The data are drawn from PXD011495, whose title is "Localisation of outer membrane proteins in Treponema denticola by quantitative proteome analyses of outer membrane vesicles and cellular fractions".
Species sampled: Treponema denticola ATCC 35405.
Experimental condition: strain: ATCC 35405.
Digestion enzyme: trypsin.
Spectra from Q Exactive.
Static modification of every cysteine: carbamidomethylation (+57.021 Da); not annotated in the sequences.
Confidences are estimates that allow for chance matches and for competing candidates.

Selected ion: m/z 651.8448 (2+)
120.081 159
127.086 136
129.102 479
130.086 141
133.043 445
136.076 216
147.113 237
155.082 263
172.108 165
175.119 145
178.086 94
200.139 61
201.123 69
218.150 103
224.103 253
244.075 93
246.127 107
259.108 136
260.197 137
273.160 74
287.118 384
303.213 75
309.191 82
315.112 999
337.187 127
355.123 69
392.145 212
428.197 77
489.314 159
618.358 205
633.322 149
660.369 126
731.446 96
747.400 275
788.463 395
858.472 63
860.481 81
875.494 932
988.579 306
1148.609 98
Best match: (+26.02)-AGCLSGIESVRK [0.85]; or something else [0.15]
Mods: an acetaldehyde adduct on the N-terminus | Intensity explained: 66% | Backbone bonds with an ion: 9 of 11 | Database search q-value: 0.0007 | Taxon: Treponema denticola | Precursor neutral mass: 1301.675 Da
Identified fragments:
ion	m/z
a2+	127.086
y1-H2O+	129.102
y1-NH3+	130.086
immonium C(cam)	133.043
y1+	147.113
b2+	155.082
internal LS	201.123
a3+	287.118
y2+	303.213
b3+	315.112
b4+	428.197
y4+	489.314
y5+	618.358
y6+	731.446
y7+	788.463
y8-NH3+	858.472
y8+	875.494
y9+	988.579
y10+	1148.609